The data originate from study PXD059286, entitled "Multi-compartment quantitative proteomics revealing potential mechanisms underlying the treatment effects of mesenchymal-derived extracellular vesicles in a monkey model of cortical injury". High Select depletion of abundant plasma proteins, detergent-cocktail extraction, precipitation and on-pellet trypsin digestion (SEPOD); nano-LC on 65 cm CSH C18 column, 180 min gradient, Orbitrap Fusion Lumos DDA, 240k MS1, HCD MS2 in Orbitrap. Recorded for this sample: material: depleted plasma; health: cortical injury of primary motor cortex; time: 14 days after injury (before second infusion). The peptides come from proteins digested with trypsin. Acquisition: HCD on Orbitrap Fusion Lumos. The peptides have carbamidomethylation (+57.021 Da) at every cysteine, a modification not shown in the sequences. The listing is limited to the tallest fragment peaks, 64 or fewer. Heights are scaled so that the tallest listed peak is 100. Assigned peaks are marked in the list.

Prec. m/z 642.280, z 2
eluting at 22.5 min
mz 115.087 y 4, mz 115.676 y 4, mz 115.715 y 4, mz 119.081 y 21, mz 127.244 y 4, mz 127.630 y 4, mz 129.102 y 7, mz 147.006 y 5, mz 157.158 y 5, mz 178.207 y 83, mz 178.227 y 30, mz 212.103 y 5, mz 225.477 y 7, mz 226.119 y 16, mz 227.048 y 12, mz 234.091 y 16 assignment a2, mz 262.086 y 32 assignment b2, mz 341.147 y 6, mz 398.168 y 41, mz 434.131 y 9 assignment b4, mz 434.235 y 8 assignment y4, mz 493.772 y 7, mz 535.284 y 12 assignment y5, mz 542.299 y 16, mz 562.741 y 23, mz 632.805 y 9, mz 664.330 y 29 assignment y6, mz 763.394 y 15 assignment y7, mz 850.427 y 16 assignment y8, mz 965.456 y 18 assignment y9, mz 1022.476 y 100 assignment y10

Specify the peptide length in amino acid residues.
A total of 12 residues.

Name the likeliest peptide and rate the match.
TCGDSVETASTR (confidence 0.99)

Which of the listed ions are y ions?
y4, y5, y6, y7, y8, y9 and y10.